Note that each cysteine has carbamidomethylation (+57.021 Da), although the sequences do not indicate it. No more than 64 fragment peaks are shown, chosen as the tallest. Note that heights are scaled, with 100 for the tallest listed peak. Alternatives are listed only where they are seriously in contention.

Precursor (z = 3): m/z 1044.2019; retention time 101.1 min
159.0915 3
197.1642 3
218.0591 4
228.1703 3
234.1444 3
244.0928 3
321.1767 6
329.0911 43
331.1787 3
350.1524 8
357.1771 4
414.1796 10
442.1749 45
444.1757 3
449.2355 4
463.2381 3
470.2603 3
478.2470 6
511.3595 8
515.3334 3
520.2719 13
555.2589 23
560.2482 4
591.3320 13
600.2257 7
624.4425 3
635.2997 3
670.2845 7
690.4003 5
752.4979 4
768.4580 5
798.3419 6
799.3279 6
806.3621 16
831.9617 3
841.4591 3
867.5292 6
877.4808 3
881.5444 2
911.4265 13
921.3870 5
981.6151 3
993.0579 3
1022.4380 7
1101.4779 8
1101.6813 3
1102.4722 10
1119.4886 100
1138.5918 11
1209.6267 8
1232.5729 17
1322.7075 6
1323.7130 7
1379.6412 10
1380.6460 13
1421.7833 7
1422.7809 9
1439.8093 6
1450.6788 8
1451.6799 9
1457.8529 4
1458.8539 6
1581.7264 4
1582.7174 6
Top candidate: CGQ[Ammonia-loss]LLDQLKVALVKMAFLPTDGNDAQSSK
Confidence in the match: moderate
Assignments: y11 1119.49, b4 442.17, b3 329.09, b5 555.26, y12 1232.57, y8 806.36, y5 520.27, b8 911.43, y13 isotope 1380.65, b10 1138.59, y13 1379.64, a4 414.18, y11-17 1102.47, b13 isotope 1422.78, y14 isotope 1451.68, b11 1209.63, y11-18 1101.48, y14 1450.68, internal MAF 350.15, b12 isotope 1323.71, b13 1421.78, y10 1022.44, internal PTDGND 600.23, b6 670.28, y15 isotope 1582.72, b7 798.34, b12 1322.71, y3 321.18, internal KMAF 478.25, y9 921.39, y11^2 560.25, y15 1581.73, y4 449.24, b2 218.06, internal LDQ 357.18, y6 635.30, b15-18^2 831.96, internal DQ 244.09, y2 234.14, internal KMA 331.18, internal MAFL 463.24, internal KV 228.17, internal LLDQ 470.26

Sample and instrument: Sample from Drosophila melanogaster. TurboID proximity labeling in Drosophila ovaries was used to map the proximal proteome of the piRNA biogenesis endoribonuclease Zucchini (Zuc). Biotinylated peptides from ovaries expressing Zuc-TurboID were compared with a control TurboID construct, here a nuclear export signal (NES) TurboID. Recorded for this sample: material: ovary; genotype: transgenic Zucchini-TurboID; treatment: bait: Zucchini-TurboID; extract: streptavidin-enriched biotinylated peptides. Enzyme: trypsin. Fragment spectra were generated by HCD and measured on Orbitrap Eclipse.